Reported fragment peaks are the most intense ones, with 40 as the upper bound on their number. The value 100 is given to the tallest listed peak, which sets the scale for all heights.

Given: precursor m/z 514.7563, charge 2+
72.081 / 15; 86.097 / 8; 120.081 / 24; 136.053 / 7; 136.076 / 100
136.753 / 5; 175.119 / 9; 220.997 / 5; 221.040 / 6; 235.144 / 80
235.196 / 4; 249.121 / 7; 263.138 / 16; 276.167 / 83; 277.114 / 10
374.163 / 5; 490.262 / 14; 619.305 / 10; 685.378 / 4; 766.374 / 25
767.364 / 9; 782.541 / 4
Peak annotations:
175.119 y1
276.167 y2
490.262 y4
619.305 y5
766.374 y6
263.138 b2
374.163 y3-NH3
235.144 a2
72.081 immonium V
120.081 immonium F
136.076 immonium Y
Best hit: YVFEVDTR - near certain
Mods: none
Matched intensity: 84%
Backbone bonds with an ion: 5 of 7
Protein: Large ribosomal subunit protein uL23 (rplW, Q04MN4)
Position in protein: 25-32
Neutral mass: 1027.498 Da

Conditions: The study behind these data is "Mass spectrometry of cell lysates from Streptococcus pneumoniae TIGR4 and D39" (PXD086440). Organisms in this study: Streptococcus pneumoniae TIGR4 and Streptococcus pneumoniae D39. The proteins had been digested by trypsin. Note that the data were acquired on Q Exactive HF with HCD fragmentation.